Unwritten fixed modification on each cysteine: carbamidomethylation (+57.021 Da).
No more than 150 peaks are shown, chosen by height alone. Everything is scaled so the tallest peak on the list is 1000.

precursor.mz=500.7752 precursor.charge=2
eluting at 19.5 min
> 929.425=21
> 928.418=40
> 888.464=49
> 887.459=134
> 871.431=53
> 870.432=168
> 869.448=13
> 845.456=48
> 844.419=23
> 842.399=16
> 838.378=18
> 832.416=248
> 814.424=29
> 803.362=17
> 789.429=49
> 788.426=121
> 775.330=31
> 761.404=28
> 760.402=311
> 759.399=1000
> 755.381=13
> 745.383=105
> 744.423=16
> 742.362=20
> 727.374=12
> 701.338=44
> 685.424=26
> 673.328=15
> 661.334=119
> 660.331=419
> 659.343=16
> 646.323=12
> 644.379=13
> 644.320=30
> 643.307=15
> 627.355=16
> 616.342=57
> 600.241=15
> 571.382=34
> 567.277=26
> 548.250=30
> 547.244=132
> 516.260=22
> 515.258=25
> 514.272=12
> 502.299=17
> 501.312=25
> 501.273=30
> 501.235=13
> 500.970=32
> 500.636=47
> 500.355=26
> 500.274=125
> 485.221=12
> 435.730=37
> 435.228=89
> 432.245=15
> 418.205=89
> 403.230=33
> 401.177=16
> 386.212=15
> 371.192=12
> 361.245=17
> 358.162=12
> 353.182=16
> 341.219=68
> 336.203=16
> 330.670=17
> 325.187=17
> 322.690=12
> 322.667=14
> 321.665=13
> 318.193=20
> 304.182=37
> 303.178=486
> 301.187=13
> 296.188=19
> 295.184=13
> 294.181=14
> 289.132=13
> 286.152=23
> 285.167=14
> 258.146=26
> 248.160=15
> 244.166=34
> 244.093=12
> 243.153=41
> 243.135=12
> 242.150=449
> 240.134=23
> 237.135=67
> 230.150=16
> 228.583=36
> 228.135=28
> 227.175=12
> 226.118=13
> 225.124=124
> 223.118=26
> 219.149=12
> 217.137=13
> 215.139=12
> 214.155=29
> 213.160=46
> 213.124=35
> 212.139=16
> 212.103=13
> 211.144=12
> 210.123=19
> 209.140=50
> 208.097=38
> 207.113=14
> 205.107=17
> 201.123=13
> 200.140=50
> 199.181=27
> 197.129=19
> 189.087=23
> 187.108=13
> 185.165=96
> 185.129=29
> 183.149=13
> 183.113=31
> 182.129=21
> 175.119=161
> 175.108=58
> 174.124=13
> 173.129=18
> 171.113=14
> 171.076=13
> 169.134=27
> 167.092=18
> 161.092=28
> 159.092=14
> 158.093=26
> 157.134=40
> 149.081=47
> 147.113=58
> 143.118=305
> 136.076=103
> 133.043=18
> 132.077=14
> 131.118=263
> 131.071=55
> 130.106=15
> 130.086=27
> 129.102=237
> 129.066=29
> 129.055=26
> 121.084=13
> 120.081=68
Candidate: IQVLEDQR
Certainty: very strong, 99%
Monoisotopic mass: 999.5349 Da
Precursor error: +0.9 ppm
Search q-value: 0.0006
Source protein: Centrosome-associated protein CEP250 (CEP250, Q9BV73)
Measured neutral mass: 999.536 Da
Order not shown by the fragments: none
Fragment ions: y1+ at 175.12, y2+ at 303.18, y3+ at 418.21, y4+ at 547.24, y5+ at 660.33, y5++ at 330.67, y6+ at 759.40, y7+ at 887.46, b2+ at 242.15, b3+ at 341.22, y1-NH3+ at 158.09, y2-H2O+ at 285.17, y2-NH3+ at 286.15, y3-NH3+ at 401.18, y5-NH3+ at 643.31, y5-H2O++ at 321.67, y7-H2O+ at 869.45, y7-NH3+ at 870.43, y7-H2O++ at 435.23, b2-NH3+ at 225.12, a2+ at 214.16, internal-VL-CO at 185.17, internal-QV-CO at 200.14, internal-VL at 213.16, internal-LE-CO at 215.14, internal-QV at 228.14, internal-LE at 243.14, internal-DQ at 244.09, internal-LED at 358.16, b2+ isotope at 243.15, y2+ isotope at 304.18, y7-H2O++ isotope at 435.73, y4+ isotope at 548.25, y5+ isotope at 661.33, y6+ isotope at 760.40, y6+ 2nd isotope at 761.40, y7-NH3+ isotope at 871.43, y7+ isotope at 888.46

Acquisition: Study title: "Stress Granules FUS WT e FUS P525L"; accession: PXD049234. Source organism: Homo sapiens. The study characterises the protein content of stress granules in a neural human cell model carrying wild-type FUS or the ALS-linked FUS P525L mutant. Stress granules induced by arsenite were immunoprecipitated through GFP-tagged G3BP1, with beads-only controls, in triplicate. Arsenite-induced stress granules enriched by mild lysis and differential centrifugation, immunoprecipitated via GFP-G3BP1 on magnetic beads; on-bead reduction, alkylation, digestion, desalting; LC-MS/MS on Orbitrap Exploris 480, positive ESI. Recorded for this sample: material: stress granule immunoprecipitate; genotype: FUS wild type; treatment: anti-GFP pull-down (GFP-G3BP1); stress: sodium arsenite 0.5 mM. The enzyme used for digestion was trypsin. Which instrument and fragmentation? Orbitrap Exploris 480 and HCD.